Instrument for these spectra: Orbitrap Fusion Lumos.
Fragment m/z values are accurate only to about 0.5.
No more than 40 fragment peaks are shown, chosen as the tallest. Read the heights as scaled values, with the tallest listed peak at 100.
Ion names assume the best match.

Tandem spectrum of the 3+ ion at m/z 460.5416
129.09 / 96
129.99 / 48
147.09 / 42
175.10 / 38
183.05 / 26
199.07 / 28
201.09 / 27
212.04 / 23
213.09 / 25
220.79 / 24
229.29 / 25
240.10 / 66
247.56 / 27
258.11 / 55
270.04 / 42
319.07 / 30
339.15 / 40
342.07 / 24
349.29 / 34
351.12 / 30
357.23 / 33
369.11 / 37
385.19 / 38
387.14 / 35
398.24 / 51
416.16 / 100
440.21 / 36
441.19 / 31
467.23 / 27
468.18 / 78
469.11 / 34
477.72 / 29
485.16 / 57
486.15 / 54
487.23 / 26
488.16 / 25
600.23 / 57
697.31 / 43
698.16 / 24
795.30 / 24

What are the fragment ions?
147.09 -> y1 +K; 319.07 -> y3 +GD; 416.16 -> y4 +P; 795.30 -> y7 +PDS[+79.9663]; 398.24 -> y7++; 258.11 -> b2 +EK; 387.14 -> b3 +E; 342.07 -> b6++ +VVP; 129.09 -> y1-H2O; 485.16 -> y5-H3PO4; 240.10 -> b2-H2O; 369.11 -> b3-H2O; 468.18 -> b4-H2O; 349.29 -> y7-H3PO4++ or y6++

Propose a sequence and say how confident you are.
EKEVVPDS[+79.9663]PGDK (prob. 0.99)

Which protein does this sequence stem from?
Microtubule-associated protein 1A (Map1a, P34926), residues 591 to 602.

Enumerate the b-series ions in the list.
b2, b3 and b6.

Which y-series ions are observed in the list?
y1, y3, y4 and y7.